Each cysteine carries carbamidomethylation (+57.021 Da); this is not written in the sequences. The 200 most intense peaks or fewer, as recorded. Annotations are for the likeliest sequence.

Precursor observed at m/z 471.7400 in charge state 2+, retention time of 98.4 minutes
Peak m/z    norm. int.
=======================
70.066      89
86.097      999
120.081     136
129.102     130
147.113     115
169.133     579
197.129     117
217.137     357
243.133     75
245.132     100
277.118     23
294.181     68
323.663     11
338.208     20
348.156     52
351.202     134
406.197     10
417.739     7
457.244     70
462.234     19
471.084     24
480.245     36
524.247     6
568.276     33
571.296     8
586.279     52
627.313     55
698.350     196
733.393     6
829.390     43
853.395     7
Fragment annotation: 147.113 y1 +K | 351.202 y3 +FG | 480.245 y4 +E | 627.313 y5 +F | 698.350 y6 +A | 829.390 y7 +M | 245.132 b2 +LM | 129.102 y1-H2O | 462.234 y4-H2O | 406.197 y7-H2O++ | 217.137 a2 | 277.118 int. FE | 348.156 int. AFE | 86.097 imm(L/I) | 120.081 imm(F)
Top hit: LMAFEFGK
Est. probability: 98%
Mods: none
Molecular formula: C45H67N9O11S
Precursor mass error: -2.8 ppm
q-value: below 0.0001
Protein: Protein dhs-3 (dhs-3, A5JYX5)
Protein positions: 56-63
Taxon: Caenorhabditis elegans
Measured neutral mass: 941.465 Da
Stretches of unproven order: F6-G7

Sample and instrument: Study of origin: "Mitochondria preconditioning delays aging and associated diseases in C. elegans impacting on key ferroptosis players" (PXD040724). This sample is of Caenorhabditis elegans origin. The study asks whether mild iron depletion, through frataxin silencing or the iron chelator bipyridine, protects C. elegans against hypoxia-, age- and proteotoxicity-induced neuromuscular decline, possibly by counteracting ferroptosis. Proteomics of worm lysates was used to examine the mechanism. About 4000 worms per sample lysed with a TissueLyser II, in-solution tryptic digestion, micro-SPE clean-up, LC-MS/MS on a Q Exactive. The sample: material: whole worms; extract: tryptic digest of worm lysate. The sample was digested using trypsin. Analysis was carried out on Q Exactive.